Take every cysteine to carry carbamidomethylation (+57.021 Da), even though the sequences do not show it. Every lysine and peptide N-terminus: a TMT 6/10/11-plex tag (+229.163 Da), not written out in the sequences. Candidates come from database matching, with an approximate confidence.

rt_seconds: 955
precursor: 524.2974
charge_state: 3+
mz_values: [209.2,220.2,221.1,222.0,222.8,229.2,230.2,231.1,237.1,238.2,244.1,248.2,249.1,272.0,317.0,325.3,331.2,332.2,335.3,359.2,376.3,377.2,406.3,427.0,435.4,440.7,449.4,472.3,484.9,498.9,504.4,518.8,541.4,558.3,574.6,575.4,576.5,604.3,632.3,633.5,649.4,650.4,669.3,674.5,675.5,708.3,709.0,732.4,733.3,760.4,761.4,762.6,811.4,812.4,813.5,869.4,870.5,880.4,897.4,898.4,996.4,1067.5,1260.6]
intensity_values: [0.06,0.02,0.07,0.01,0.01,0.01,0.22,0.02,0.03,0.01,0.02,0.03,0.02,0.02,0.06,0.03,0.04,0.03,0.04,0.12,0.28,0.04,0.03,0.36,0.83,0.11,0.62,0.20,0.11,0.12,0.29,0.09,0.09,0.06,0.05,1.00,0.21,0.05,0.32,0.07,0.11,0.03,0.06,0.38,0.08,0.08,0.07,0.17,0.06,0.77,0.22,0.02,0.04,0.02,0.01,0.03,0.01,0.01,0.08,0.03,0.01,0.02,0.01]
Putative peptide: EICQHVAQK (near certain, 99%)
Mods: only the fixed ones
Chemical formula: C62[13C]8H117N17[15N]2O19S
Monoisotopic mass: 1569.8703 Da
Share of listed intensity explained: 66%
Protein match: Unconventional myosin-VIIb (Myo7b, Q99MZ6)
Position in protein: 1218-1226
Species: Mus musculus
Stretches of unproven order: none
Peak assignments:
ion	m/z
a1	331.2
b1	359.2
y1	376.3
y1 13C	377.2
y5^2	406.3
b5-H2O^2 or b5-NH3^2	440.7
b5^2	449.4
b2	472.3
b6^2	498.9
y2	504.4
y3-NH3	558.3
y3	575.4
y3 13C	576.5
a3	604.3
b3	632.3
b3 13C	633.5
y4	674.5
y4 13C	675.5
a4	732.4
b4	760.4
b4 13C	761.4
y5	811.4
y5 13C	812.4
b5	897.4
b5 13C	898.4
b6	996.4
b7	1067.5

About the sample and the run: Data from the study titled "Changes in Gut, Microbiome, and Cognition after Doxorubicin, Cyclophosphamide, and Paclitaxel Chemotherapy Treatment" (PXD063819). Origin (species): Mus musculus. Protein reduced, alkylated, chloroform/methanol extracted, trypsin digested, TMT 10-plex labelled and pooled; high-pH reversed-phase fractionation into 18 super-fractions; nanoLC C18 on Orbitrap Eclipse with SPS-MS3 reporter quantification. Digestion protease: trypsin. The experiment used Orbitrap Eclipse as its mass spectrometer. Fragments were measured at unit resolution, so match them within 0.5 m/z.